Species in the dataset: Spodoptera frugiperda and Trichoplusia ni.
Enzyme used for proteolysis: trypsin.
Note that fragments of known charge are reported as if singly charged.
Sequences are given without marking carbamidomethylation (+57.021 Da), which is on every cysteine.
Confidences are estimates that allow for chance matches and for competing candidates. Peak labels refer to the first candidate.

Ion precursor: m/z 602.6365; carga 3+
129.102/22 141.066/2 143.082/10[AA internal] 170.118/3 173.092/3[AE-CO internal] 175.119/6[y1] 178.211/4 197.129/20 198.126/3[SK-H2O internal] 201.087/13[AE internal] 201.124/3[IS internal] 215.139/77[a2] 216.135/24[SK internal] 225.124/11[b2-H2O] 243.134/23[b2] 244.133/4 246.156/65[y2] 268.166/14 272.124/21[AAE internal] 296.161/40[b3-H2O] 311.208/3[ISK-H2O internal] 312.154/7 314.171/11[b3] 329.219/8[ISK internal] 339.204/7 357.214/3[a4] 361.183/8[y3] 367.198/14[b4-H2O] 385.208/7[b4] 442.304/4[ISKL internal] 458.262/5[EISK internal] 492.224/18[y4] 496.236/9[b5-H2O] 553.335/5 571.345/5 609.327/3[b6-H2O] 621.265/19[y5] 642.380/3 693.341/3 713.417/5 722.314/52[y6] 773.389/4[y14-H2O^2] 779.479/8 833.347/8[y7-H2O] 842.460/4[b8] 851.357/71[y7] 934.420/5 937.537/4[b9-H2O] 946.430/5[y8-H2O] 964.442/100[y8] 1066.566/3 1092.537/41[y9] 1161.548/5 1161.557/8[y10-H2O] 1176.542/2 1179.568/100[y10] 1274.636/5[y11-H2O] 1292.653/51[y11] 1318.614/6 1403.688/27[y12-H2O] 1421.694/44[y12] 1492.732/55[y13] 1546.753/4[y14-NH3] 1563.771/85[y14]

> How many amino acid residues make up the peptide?
It has 16 residues.

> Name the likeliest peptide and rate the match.
ELAAEISKLETEMDAR, 99%

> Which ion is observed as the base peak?
At m/z 964.442 the ion is y8, which denotes the last 8 residues (LETEMDAR), charge 1+.

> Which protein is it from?
ubiquitinyl hydrolase 1 (LOC113493448, A0A7E5VG09, Trichoplusia ni), residues 38 to 53.

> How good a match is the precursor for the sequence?
Error 0.0 ppm vs. calculated m/z 602.6365.

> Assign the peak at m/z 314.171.
The peak at m/z 314.171 is b3: the first 3 residues (ELA), charge 1+.